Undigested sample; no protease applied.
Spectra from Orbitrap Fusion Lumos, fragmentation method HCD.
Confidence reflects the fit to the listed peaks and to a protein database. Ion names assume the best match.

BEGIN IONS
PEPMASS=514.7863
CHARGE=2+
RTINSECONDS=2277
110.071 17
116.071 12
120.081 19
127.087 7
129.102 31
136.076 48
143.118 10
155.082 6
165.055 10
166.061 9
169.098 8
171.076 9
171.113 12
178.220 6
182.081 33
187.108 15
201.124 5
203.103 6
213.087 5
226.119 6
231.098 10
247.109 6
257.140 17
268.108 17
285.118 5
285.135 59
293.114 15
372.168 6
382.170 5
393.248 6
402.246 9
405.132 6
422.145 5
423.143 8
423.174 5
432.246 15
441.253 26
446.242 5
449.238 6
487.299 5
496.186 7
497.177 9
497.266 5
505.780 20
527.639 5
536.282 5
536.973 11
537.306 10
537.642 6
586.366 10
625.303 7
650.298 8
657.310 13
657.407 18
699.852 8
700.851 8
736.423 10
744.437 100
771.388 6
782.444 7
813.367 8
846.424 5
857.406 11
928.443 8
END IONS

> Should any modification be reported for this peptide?
None to report.

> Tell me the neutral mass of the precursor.
It is 1027.558 Da, since (m/z − 1.00728) × 2 gives that value.

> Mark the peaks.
{"487.299": "y4", "586.366": "y5 +V", "657.407": "y6 +A", "744.437": "y7 +S", "441.253": "y8++ +H", "285.135": "b2 +FH", "372.168": "b3 +S", "449.238": "b8++", "432.246": "y8-H2O++", "257.140": "a2", "505.780": "precursor-H2O++", "110.071": "imm H", "120.081": "imm F"}

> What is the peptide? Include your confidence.
1. FHSAVAQRL - confident

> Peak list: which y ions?
y4, y5, y6, y7 and y8.

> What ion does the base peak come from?
That peak, m/z 744.437, is y7: the last 7 residues (SAVAQRL), charge 1+.

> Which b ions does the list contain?
b2, b3 and b8.

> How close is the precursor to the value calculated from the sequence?
With a calculated m/z of 514.7854, the error comes to +1.7 ppm.